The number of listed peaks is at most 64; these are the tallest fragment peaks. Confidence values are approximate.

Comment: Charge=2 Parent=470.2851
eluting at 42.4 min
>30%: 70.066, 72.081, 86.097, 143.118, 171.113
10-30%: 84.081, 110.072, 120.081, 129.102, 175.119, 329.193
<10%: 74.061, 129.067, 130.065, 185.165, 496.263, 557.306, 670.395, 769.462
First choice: AVVLLDGPR
ID confidence: 0.99
Chemical formula: C42H74N12O12; Theoretical neutral mass: 938.5549 Da; Precursor mass error: +0.8 ppm; Backbone bonds with an ion: 5 of 8; Stretches of unproven order: A1-V2, L5-D6, G7-P8
Fragment assignments:
y1	175.119
y3	329.193
y5	557.306
y6	670.395
y7	769.462
b2	171.113
a2	143.118
imm(P)	70.066
imm(V)	72.081
imm(L/I)	86.097

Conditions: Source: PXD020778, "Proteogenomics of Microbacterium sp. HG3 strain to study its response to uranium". Sample: Microbacterium sp. Sample details: strain: HG3. Proteins were cut into peptides with trypsin. Note that the instrument was Q Exactive HF.